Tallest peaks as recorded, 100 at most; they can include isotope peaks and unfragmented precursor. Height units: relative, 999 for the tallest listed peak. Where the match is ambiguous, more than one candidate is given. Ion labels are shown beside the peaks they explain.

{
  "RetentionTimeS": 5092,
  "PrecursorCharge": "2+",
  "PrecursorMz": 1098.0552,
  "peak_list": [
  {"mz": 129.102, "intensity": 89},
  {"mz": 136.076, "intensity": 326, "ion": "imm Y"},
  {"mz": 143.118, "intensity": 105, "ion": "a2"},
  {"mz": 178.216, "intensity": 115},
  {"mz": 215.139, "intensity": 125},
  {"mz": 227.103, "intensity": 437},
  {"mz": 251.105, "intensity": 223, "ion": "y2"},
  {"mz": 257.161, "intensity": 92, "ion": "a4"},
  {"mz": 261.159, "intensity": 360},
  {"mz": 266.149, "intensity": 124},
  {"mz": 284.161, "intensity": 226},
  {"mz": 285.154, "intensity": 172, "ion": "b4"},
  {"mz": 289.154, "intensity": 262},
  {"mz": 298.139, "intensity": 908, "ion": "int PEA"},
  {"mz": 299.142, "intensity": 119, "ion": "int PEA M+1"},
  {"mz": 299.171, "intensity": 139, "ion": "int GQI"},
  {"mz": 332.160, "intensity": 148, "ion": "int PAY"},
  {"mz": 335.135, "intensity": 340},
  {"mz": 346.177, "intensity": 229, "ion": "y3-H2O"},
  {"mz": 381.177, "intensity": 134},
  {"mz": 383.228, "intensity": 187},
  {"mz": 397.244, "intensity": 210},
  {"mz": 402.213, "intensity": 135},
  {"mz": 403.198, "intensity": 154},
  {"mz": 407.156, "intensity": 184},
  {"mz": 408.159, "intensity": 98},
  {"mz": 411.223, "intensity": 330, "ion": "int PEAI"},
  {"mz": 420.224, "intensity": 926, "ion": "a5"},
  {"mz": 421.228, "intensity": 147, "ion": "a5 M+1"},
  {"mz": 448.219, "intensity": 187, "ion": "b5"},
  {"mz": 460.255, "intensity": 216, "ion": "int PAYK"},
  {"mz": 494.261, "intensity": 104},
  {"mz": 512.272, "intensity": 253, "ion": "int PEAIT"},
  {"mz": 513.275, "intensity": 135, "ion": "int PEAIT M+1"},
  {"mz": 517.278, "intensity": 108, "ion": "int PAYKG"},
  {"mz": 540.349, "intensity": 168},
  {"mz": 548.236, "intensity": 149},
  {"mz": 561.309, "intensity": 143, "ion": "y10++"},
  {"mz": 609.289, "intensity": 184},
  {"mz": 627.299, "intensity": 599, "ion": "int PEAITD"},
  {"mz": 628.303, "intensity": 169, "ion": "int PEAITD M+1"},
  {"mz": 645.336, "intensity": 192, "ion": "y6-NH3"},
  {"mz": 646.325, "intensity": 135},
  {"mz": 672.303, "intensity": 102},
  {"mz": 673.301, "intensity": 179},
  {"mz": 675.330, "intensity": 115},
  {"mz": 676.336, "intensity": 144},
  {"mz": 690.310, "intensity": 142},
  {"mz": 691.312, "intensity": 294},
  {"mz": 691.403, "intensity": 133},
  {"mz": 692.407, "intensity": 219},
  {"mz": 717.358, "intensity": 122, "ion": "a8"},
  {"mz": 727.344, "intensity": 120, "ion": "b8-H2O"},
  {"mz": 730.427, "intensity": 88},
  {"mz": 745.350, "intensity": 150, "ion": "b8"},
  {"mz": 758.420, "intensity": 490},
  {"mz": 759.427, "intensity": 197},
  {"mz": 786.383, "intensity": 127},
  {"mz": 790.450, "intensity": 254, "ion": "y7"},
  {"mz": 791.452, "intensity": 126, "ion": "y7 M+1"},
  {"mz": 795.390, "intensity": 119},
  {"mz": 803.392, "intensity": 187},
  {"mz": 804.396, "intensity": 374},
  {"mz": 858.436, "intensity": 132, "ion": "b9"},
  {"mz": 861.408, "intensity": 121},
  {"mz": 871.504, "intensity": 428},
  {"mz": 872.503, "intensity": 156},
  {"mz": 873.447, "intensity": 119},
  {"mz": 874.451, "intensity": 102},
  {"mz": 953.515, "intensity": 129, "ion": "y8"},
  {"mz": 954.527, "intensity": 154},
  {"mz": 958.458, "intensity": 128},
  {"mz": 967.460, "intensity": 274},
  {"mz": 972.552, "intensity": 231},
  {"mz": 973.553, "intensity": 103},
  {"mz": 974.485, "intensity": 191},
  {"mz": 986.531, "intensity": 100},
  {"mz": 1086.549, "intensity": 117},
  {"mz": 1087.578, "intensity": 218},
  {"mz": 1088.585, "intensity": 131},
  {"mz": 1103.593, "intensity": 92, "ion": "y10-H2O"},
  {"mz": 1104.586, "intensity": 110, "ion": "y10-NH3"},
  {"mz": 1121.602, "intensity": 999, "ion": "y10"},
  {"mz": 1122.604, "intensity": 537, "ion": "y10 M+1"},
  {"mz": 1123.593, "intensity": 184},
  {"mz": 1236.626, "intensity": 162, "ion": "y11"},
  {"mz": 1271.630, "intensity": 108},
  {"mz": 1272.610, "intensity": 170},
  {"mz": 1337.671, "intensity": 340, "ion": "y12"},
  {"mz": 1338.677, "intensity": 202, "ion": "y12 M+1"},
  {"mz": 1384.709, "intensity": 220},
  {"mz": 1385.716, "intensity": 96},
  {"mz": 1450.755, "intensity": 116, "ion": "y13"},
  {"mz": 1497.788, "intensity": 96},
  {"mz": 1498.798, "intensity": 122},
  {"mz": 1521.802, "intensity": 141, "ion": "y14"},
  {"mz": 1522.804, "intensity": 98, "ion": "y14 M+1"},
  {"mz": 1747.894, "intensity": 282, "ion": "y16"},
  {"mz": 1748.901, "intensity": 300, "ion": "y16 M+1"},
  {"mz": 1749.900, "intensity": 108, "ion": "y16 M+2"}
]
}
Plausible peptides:
1. GLGGYPEAITDPAYKGQILTM	high, 99%
Formula: C99H155N23O31S
Precursor error: -1.0 ppm
Share of listed intensity explained: 50%
Bond coverage: 10 of 20

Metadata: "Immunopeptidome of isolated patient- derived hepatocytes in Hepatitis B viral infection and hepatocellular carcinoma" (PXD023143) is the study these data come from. The sample originates from Homo sapiens. The peptides were analyzed without enzymatic digestion. Fragmentation by HCD; spectra measured on Orbitrap Fusion Lumos.